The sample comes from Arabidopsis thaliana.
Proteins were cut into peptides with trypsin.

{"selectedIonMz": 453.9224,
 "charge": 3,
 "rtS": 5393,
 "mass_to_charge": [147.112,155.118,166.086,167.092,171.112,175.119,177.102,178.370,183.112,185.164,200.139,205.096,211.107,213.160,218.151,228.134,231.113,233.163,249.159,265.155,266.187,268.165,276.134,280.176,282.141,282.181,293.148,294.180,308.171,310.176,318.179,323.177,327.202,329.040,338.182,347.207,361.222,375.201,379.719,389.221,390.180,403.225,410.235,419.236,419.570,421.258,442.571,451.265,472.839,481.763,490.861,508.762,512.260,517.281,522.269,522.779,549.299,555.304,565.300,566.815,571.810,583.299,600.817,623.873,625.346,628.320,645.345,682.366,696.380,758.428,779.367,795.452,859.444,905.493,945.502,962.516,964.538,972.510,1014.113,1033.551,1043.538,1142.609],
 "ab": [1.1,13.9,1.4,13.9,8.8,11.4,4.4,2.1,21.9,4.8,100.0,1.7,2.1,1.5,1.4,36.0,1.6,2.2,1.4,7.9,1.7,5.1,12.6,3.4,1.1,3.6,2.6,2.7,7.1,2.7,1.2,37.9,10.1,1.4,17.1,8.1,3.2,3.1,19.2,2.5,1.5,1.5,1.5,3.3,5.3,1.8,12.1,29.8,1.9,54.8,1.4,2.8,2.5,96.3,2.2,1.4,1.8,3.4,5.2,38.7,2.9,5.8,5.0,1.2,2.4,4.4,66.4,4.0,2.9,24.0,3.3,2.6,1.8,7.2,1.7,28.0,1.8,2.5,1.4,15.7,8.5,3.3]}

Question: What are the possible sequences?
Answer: NLVAGFIH(+57.02)IYR, strong, 90%

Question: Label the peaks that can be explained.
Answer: 200.139: a2, 517.281: y8++, 645.345: y4, 481.763: y7++, 566.815: y9++, 323.177: y4++, 228.134: b2, 451.265: y3, 962.516: y7, 758.428: y5, 379.719: y5++, 338.182: y2, 1033.551: y8, 276.134: internal-AGF, 175.119: y1, 327.202: b3, 171.112: internal-VA, 905.493: y6, 308.171: internal-IH(+57.02), 185.164: internal-LV-CO, 628.320: y4-NH3, 177.102: internal-GF-CO, 280.176: internal-IH(+57.02)-CO, 375.201: internal-VAGF, 310.176: b3-NH3, 512.260: internal-GFIH(+57.02), 211.107: b2-NH3, 421.258: internal-IH(+57.02)I, 205.096: internal-GF, 213.160: internal-LV, 318.179: internal-GFI

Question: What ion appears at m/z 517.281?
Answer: The peak at m/z 517.281 belongs to y8++, i.e. the last 8 residues (AGFIHIYR), charge 2+.

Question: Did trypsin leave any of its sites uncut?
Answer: Missed cleavages: none.

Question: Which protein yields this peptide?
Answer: Spliceosome-associated protein 130 A (SAP130A, P0DKL4), residues 917 to 927 (not unique: other genes encoding it, 2).